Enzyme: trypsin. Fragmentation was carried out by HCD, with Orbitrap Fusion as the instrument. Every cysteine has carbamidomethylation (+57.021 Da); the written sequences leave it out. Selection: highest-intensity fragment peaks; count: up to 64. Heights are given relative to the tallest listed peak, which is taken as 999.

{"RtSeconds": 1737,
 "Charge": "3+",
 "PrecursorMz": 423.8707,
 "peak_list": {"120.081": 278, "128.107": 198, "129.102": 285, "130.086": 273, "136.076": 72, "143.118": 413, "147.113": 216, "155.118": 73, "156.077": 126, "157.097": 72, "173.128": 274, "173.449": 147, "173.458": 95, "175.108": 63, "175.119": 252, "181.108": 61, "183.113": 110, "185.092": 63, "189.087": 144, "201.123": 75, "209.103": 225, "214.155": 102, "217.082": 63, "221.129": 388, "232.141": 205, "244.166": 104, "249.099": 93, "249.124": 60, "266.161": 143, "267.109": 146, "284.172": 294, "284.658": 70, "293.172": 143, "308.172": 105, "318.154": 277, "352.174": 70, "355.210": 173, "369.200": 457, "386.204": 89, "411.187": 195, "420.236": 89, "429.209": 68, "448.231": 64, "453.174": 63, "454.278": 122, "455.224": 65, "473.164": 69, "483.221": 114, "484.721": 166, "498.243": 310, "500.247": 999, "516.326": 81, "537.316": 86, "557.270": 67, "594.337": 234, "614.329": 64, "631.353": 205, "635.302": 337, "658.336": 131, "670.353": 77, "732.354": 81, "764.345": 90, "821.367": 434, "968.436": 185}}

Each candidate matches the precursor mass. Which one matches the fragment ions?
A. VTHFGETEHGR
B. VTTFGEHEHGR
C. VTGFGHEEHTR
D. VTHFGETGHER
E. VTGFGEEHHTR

B, which is VTTFGEHEHGR. Tally of matched b and y ions: 5 for A, 12 for B, 2 for C, 3 for D and 2 for E.

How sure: high
Matched peaks: 120.081 -> immonium F, 173.128 -> a2, 175.119 -> y1, 183.113 -> b2-H2O, 201.123 -> b2, 232.141 -> y2, 318.154 -> y5++, 352.174 -> y3-NH3, 369.200 -> y3, 411.187 -> y7++, 453.174 -> GEHE internal, 484.721 -> y8++, 498.243 -> y4, 635.302 -> b6, 764.345 -> y6, 821.367 -> y7, 968.436 -> y8